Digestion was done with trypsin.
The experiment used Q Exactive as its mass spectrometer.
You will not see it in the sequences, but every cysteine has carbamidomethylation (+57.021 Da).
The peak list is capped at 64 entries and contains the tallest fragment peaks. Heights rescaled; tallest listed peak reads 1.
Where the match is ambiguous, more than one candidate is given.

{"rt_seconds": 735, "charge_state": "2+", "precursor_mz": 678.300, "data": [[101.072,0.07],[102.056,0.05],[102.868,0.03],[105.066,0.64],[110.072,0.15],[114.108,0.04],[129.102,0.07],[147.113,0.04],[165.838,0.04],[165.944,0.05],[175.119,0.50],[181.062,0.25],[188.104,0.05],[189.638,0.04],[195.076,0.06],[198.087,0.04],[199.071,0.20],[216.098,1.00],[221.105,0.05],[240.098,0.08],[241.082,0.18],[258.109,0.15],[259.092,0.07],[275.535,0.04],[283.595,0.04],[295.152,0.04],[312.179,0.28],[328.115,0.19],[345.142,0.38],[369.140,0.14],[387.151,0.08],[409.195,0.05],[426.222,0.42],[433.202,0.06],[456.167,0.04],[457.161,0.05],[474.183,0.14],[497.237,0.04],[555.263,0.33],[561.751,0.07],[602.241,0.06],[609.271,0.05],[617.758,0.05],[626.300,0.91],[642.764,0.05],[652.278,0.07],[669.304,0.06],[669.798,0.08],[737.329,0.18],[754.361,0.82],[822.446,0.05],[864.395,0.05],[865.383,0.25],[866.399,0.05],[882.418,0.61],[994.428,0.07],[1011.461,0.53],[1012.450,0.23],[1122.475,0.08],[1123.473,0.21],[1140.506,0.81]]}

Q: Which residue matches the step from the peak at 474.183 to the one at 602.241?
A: The gap is 128.058, which matches glutamine (Q), residue mass 128.059.

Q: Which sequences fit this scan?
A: SQEEQQAENHR
Est. probability: 99%

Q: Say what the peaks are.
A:
101.072,imm(Q)
102.056,imm(E)
110.072,imm(H)
175.119,y1
188.104,a2
198.087,b2-H2O
199.071,b2-NH3
216.098,b2
240.098,int. QE-H2O
241.082,int. EE-H2O
258.109,int. QE
259.092,int. EE
295.152,y2-NH3
312.179,y2
328.115,b3-NH3
345.142,b3
369.140,int. QEE-H2O
387.151,int. QEE
409.195,y3-NH3
426.222,y3
433.202,y7-NH3++
457.161,b4-NH3
474.183,b4
555.263,y4
561.751,y9-H2O++
602.241,b5
609.271,y5-NH3
626.300,y5
737.329,y6-NH3
754.361,y6
882.418,y7
994.428,y8-NH3
1011.461,y8
1123.473,y9-NH3
1140.506,y9